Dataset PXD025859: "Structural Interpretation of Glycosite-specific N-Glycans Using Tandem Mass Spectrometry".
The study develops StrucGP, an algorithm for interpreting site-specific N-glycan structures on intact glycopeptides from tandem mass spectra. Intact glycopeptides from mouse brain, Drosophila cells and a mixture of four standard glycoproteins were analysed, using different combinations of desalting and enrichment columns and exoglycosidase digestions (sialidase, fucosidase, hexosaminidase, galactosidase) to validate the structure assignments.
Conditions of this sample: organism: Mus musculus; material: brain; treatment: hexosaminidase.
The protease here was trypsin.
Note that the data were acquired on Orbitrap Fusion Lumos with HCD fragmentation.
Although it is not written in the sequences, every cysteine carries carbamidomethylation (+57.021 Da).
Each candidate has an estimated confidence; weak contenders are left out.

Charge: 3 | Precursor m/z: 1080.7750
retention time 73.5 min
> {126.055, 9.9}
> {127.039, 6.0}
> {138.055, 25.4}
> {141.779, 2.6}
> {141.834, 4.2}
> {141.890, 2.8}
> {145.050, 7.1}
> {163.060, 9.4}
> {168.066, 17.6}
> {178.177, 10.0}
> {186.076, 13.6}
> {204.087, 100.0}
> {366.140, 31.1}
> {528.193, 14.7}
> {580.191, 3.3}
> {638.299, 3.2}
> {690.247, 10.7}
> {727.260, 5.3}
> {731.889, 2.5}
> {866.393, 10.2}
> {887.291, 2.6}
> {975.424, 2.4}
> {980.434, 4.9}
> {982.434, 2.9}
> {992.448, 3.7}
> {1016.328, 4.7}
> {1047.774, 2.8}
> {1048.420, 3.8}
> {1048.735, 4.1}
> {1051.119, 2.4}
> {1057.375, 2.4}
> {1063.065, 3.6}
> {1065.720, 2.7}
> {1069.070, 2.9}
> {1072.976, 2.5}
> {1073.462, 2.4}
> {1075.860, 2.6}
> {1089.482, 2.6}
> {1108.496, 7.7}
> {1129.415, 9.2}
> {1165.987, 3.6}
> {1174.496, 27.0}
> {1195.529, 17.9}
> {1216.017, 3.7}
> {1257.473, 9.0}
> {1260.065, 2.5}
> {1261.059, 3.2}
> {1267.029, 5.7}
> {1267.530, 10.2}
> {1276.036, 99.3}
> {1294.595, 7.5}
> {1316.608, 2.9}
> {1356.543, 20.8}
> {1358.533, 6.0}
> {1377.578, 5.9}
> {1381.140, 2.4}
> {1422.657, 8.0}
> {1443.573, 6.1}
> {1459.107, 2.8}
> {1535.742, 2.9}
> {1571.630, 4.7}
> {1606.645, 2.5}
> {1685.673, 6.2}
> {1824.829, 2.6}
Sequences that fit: {"DEGDYFCELQVSGANPMSSN[+892.3172]K": "good, 90%"}
Modifications: an N-glycan of composition HexNAc2Hex3 on N20; Monoisotopic mass: 3239.2905 Da; Mass error: +3.9 ppm; Bond coverage: 10 of 20; Source protein: Thy-1 membrane glycoprotein (Thy1, P01831); Neutral mass: 3239.303 Da; Residues the ladder does not order: D1-Y5, G13-A14, P16-K21
Interpreted peaks:
138.06,oxonium HexNAc fragment
168.07,oxonium HexNAc-2H2O
186.08,oxonium HexNAc-H2O
204.09,oxonium HexNAc
366.14,oxonium HexHexNAc
528.19,oxonium Hex2HexNAc
580.19,b5+
727.26,b6+
887.29,b7+
975.42,y10-NH3+
992.45,y10+
1016.33,b8+
1129.42,b9+
1174.50,Y0++
1257.47,b10+
1276.04,Y1++
1356.54,b11+
1377.58,Y2++
1443.57,b12+
1571.63,b14+
1685.67,b15+